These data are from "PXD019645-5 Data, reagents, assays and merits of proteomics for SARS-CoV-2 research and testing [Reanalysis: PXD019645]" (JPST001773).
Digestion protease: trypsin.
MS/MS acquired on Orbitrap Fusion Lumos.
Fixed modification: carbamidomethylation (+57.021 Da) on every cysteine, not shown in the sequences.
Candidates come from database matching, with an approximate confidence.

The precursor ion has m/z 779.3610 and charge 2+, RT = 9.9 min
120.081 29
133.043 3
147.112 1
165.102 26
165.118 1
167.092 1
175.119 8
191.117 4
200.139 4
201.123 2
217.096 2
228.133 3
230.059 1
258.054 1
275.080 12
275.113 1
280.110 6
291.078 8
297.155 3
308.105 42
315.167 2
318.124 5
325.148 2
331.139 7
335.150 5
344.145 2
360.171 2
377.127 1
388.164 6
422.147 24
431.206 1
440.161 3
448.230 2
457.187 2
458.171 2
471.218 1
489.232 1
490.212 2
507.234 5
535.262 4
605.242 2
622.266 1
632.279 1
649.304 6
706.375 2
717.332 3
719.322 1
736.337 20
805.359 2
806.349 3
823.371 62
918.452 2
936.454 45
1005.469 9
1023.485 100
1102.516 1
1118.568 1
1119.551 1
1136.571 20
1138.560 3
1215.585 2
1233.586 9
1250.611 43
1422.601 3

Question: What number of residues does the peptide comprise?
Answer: 13 residues long.

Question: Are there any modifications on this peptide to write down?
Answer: No.

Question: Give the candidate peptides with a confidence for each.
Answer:
1. FCNLSLSSNSLCR: high, 99%

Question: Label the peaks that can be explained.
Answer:
F immonium 120.081
C(cam) immonium 133.043
y1 175.119
int. NL-CO 200.139
int. LS 201.123
int. NL 228.133
int. CN 275.080
a2 280.110
int. NLS-H2O 297.155
b2 308.105
int. NLS 315.167
y2-NH3 318.124
y2 335.150
int. CNL 388.164
b3 422.147
y3-NH3 431.206
y3 448.230
y4 535.262
b5-NH3 605.242
b5 622.266
y5-NH3 632.279
y5 649.304
b6-H2O 717.332
y6 736.337
b7-NH3 805.359
y7-NH3 806.349
y7 823.371
y8-H2O 918.452
y8 936.454
y9-H2O 1005.469
y9 1023.485
y10-H2O 1118.568
y10-NH3 1119.551
y10 1136.571
y11-NH3 1233.586
y11 1250.611

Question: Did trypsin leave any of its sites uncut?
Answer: Zero missed sites.

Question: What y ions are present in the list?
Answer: y1, y2, y3, y4, y5, y6, y7, y8, y9, y10 and y11.